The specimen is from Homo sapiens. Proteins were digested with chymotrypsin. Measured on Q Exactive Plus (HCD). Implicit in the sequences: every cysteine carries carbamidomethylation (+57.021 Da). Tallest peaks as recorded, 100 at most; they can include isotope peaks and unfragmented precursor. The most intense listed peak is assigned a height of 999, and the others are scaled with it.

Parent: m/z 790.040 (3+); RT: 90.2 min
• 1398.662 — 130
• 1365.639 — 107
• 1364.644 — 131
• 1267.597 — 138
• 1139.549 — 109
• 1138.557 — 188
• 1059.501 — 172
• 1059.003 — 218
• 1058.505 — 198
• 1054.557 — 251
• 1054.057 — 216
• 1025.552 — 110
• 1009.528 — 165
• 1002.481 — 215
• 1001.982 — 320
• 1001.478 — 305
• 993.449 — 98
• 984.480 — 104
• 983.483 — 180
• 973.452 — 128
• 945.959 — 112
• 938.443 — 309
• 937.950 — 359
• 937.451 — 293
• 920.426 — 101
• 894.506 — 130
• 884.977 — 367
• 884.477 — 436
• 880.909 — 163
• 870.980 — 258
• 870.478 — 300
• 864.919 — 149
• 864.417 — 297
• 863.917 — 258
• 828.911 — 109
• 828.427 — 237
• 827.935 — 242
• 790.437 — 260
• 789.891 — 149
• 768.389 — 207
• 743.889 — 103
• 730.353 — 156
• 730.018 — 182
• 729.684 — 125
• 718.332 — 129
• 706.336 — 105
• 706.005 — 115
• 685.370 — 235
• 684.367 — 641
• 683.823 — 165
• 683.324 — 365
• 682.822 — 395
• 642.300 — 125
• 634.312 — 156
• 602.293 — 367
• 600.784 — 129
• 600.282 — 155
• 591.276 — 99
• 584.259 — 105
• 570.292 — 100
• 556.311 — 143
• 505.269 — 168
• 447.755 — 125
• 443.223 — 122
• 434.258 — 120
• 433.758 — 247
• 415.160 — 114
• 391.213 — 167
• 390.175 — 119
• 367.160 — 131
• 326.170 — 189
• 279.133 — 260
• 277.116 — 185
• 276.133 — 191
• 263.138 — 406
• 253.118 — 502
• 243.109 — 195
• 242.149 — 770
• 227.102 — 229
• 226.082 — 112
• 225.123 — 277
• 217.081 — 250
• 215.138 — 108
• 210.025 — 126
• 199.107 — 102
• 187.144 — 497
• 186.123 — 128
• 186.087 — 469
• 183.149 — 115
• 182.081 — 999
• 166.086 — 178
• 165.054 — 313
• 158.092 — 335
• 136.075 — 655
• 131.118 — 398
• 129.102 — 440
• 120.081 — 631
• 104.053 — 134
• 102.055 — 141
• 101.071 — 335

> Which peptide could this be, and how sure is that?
{"LQGKEQPLDEEMKEAFQNAY": 0.99}

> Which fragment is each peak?
| m/z | ion |
|---|---|
| 182.081 | y1 +Y |
| 253.118 | y2 +A |
| 367.160 | y3 +N |
| 242.149 | b2 +LQ |
| 556.311 | b5 +GKE |
| 684.367 | b6 +Q |
| 391.213 | b7^2+ +P |
| 894.506 | b8 +L |
| 447.755 | b8^2+ |
| 1009.528 | b9 +D |
| 505.269 | b9^2+ |
| 634.312 | b11^2+ +EE |
| 1398.662 | b12 +M |
| 863.917 | b15^2+ +KEA |
| 937.451 | b16^2+ +F |
| 1001.478 | b17^2+ +Q |
| 1058.505 | b18^2+ +N |
| 225.123 | b2-17 |
| 326.170 | PLD internal |
| 390.175 | FQN internal |
| 443.223 | QGKE internal |
| 584.259 | PLDEE internal |
| 101.071 | imm Q |
| 102.055 | imm E |
| 104.053 | imm M |
| 120.081 | imm F |
| 136.075 | imm Y |
| 685.370 | b6 isotope |
| 864.417 | b15^2+ isotope |
| 864.919 | b15^2+ 2nd isotope |
| 937.950 | b16^2+ isotope |
| 938.443 | b16^2+ 2nd isotope |
| 1001.982 | b17^2+ isotope |
| 1002.481 | b17^2+ 2nd isotope |
| 1059.003 | b18^2+ isotope |
| 1059.501 | b18^2+ 2nd isotope |

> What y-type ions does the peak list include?
y1, y2 and y3.

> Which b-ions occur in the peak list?
b2, b5, b6, b7, b8, b9, b11, b12, b15, b16, b17 and b18.